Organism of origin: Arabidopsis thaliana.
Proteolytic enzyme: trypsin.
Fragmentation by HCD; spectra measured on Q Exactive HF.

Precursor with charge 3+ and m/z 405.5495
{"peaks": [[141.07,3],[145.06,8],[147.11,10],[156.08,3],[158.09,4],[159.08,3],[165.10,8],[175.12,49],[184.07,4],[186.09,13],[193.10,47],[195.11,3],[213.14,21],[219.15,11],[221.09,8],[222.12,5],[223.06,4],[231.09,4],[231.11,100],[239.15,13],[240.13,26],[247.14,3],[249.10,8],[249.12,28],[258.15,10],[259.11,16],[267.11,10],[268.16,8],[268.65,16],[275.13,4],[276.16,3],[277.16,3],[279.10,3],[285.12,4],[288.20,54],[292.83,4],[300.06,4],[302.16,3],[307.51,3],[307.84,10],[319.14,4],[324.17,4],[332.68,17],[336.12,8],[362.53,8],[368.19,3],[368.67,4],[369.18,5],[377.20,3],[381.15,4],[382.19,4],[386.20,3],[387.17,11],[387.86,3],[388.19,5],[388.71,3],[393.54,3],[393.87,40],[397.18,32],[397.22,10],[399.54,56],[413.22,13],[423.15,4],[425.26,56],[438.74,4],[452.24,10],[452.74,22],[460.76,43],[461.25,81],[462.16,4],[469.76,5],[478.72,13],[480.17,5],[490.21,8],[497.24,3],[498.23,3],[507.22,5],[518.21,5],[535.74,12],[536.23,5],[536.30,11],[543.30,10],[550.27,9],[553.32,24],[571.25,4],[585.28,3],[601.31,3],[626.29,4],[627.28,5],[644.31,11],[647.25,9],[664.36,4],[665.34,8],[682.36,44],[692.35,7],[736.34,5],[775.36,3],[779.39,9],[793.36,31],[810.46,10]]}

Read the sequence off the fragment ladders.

A neutral mass of 1213.627 Da follows from the precursor at m/z 405.5495 with charge 3+.

y ladder, starting at 19.018 for water plus a proton, read from the C-terminus:
y1 175.12: +156.10 = R
y2 288.20: +113.08 = L/I
y3 425.26: +137.06 = H
y4 553.32: +128.06 = Q
y5 682.36: +129.04 = E
y6 810.46: +128.10 = K
Beyond the last y ion, up to the whole peptide (MH+): 404.17 = a gap of unknown composition

Combined: {404.17}KEQHLR. These steps give only the mass of each gap. Read L as L or I.

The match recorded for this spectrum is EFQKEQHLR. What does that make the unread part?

EFQ accounts for the 404.17 gap (calc. 404.170).
The peptide's calculated mass is 1213.620 Da.

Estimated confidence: firm, 99%
Fragment ions:
ion	m/z
y(1)-NH3	158.09
y(1)	175.12
y(3) 2+	213.14
KE-H2O internal	240.13
a(2)	249.12
KE internal	258.15
b(2)-H2O	259.11
y(4)-NH3 2+	268.65
y(4) 2+	277.16
y(2)	288.20
y(5)-H2O 2+	332.68
y(8) 3+	362.53
QKE-H2O internal	368.19
QKE internal	386.20
b(3)-H2O	387.17
y(6)-NH3 2+	397.22
p-H2O 3+	399.54
y(3)	425.26
y(7)-H2O 2+	460.76
y(7)-NH3 2+	461.25
y(7) 2+	469.76
y(4)-NH3	536.30
y(8) 2+	543.30
y(4)	553.32
b(5)-H2O	644.31
y(5)-H2O	664.36
y(5)	682.36
y(6)	810.46